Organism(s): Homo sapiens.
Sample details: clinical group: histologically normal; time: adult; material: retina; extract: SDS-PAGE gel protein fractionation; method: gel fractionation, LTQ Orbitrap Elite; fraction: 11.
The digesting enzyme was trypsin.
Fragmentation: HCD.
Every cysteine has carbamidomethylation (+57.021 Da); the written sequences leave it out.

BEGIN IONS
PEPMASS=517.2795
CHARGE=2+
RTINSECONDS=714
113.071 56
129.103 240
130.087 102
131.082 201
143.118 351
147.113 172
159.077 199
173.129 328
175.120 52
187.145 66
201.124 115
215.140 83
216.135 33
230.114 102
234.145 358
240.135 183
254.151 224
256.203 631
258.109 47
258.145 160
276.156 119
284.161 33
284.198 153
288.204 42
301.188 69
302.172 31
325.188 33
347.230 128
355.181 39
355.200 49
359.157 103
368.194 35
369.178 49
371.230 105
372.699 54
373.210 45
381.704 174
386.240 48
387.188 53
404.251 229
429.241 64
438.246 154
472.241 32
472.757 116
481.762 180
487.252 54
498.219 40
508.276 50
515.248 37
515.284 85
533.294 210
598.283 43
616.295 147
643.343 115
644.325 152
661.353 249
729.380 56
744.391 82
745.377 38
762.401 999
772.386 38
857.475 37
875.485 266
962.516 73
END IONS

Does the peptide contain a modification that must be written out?
None.

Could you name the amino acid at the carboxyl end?
K (lysine).

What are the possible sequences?
ASLTQEKEK - 0.99

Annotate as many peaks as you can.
[(762.401, "y(6)"), (173.129, "int(SL-CO)"), (875.485, "y(7)"), (661.353, "y(5)"), (129.103, "y(1)-H2O"), (404.251, "y(3)"), (254.151, "b(3)-H2O"), (533.294, "y(4)"), (131.082, "a(2)"), (159.077, "b(2)"), (481.762, "y(8)(2+)"), (381.704, "y(6)(2+)"), (147.113, "y(1)"), (258.145, "y(2)-H2O"), (438.246, "y(7)(2+)"), (644.325, "y(5)-NH3"), (276.156, "y(2)"), (472.757, "y(8)-H2O(2+)"), (643.343, "y(5)-H2O"), (201.124, "int(SL)"), (359.157, "int(TQE)"), (230.114, "int(TQ)"), (130.087, "y(1)-NH3"), (515.284, "y(4)-H2O"), (215.140, "int(LT)"), (744.391, "y(6)-H2O"), (962.516, "y(8)"), (187.145, "int(LT-CO)"), (429.241, "y(7)-H2O(2+)"), (487.252, "int(TQEK)"), (372.699, "y(6)-H2O(2+)"), (387.188, "int(EKE)"), (508.276, "precursor-H2O(2+)"), (355.200, "b(4)-H2O"), (369.178, "int(EKE-H2O)"), (386.240, "y(3)-H2O"), (258.109, "int(QE)"), (373.210, "b(4)"), (745.377, "y(6)-NH3"), (857.475, "y(7)-H2O"), (515.248, "int(QEKE)"), (284.161, "int(SLT-H2O)"), (472.241, "int(LTQE)"), (302.172, "int(SLT)")]

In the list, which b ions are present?
b2 and b4.

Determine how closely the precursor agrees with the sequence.
Referenced to the computed m/z of 517.2798, the error is -0.7 ppm.

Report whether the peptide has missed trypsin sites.
Missed cleavages: 1; C-terminal to K7.